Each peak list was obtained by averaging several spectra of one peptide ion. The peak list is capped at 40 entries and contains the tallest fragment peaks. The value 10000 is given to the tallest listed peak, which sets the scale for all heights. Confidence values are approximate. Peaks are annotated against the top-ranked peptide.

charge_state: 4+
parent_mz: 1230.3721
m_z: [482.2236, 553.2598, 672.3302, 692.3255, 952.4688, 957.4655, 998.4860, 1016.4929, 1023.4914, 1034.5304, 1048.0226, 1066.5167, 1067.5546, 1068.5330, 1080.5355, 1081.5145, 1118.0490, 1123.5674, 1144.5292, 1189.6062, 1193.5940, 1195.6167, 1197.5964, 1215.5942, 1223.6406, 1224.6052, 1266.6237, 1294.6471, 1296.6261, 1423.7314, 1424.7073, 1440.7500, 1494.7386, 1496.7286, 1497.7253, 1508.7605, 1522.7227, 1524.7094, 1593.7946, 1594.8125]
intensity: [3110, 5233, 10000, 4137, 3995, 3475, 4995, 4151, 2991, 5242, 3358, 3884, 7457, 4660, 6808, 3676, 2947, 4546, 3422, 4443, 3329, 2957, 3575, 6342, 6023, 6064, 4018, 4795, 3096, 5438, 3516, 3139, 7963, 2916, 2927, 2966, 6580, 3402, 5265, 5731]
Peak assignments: y9 = 1023.4914; y10 = 1080.5355; y11 = 1193.5940; y41^3 = 1522.7227; b4 = 482.2236; b5 = 553.2598; b8 = 957.4655; b19^2 = 1068.5330; b20-H2O^2 = 1123.5674; b23-H2O^2 = 1266.6237
Suggested sequence: Q[Gln->pyro-Glu]IQEALQYANQAQVTKPQIQQTGEDITQDTLFLLGSEALESM[Oxidation]IK
Estimated confidence: 0.60
Could also be: something else (confidence 0.40)

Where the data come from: organism=Escherichia coli. Tandem mass spectra were obtained by HCD.